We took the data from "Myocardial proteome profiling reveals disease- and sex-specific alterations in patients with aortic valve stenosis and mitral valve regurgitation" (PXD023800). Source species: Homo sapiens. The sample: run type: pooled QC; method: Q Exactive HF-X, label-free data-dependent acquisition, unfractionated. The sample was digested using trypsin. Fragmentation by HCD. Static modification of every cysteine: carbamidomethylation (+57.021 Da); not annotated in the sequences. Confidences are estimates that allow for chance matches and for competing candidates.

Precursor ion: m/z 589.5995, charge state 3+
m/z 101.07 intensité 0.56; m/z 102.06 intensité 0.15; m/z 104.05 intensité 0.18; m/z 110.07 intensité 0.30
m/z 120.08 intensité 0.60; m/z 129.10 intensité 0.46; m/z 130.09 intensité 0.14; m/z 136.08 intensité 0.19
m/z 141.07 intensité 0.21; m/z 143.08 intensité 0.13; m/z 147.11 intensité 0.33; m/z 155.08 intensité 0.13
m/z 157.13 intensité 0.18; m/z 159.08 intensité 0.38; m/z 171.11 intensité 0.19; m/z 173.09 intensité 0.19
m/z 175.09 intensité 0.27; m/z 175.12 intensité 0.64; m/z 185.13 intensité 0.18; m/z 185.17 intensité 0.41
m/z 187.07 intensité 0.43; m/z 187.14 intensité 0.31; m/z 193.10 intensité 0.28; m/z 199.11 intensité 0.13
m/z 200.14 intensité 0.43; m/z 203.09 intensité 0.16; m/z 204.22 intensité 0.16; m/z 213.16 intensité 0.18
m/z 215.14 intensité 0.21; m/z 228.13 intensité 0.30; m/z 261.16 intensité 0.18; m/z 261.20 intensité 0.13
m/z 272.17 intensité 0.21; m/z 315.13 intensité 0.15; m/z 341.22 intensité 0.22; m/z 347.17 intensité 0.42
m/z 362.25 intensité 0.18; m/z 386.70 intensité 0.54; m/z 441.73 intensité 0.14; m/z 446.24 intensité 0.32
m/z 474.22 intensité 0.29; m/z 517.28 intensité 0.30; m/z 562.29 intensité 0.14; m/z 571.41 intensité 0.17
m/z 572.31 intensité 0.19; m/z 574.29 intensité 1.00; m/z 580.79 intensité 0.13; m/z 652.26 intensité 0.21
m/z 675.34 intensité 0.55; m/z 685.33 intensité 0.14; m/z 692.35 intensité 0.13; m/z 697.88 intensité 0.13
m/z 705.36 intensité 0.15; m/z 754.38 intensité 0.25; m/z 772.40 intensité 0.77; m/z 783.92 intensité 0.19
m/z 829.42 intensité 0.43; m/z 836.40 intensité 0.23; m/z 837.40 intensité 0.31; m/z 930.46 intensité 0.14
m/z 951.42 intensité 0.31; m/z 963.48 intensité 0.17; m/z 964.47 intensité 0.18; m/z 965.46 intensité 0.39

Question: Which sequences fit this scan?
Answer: GEQGFM(+15.99)GNTGPTGAVGDR
Chance of being right: 0.99

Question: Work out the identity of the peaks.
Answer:
y1 175.12
y3 347.17
y4 446.24
y5 517.28
y6 574.29
y7 675.34
y8 772.40
y8^2 386.70
y9 829.42
y10 930.46
b2 187.07
b3 315.13
y8-H2O 754.38
a2 159.08
GAV internal 228.13
imm(Q) 101.07
imm(E) 102.06
imm(M) 104.05
imm(F) 120.08

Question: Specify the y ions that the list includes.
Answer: y1, y3, y4, y5, y6, y7, y8, y9 and y10.

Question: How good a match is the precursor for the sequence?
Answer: Referenced to the computed m/z of 589.5969, the error is +4.4 ppm.

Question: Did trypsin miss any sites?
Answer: Missed cleavages: none.